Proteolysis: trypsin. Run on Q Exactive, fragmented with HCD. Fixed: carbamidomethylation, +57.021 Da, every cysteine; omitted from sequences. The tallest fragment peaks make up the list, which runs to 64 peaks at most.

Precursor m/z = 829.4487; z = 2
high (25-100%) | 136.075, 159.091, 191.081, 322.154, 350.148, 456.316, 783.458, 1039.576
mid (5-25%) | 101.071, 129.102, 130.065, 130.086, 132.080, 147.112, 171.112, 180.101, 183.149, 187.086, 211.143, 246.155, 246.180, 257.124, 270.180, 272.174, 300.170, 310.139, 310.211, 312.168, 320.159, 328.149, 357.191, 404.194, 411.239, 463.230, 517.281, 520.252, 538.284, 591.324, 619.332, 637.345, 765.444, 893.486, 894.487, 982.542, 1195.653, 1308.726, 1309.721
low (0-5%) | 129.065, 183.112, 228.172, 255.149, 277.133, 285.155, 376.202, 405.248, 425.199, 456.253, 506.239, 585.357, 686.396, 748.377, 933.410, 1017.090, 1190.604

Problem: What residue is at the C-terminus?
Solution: Lysine (K).

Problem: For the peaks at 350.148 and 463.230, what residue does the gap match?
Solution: The gap equals 113.082 and corresponds to leucine or isoleucine (L/I), which has a residue mass of 113.084.

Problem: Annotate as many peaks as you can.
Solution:
y1: 147.112
y2: 246.180
y4: 456.316
y5: 585.357
y6: 686.396
y7: 783.458
y9: 982.542
y10: 1039.576
y12: 1195.653
b2: 350.148
b3: 463.230
b4: 520.252
y1-H2O: 129.102
y1-NH3: 130.086
y7-H2O: 765.444
y8-NH3: 894.487
a2: 322.154
int. GA: 129.065
int. LG: 171.112
int. PI-CO: 183.149
int. PI: 211.143
int. GAQ: 257.124
int. LGV: 270.180
int. WL-CO: 272.174
int. GVGA: 285.155
int. WL: 300.170
int. PTE-H2O: 310.139
int. PIV: 310.211
int. PTE: 328.149
int. WLG: 357.191
int. PTEP: 425.199
int. PTEPI: 538.284
immonium Q: 101.071
immonium Y: 136.075
immonium W: 159.091

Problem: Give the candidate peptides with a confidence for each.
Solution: YWLGVGAQPTEPIVK
Estimated confidence: 0.99

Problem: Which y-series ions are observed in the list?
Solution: y1, y2, y4, y5, y6, y7, y9, y10 and y12.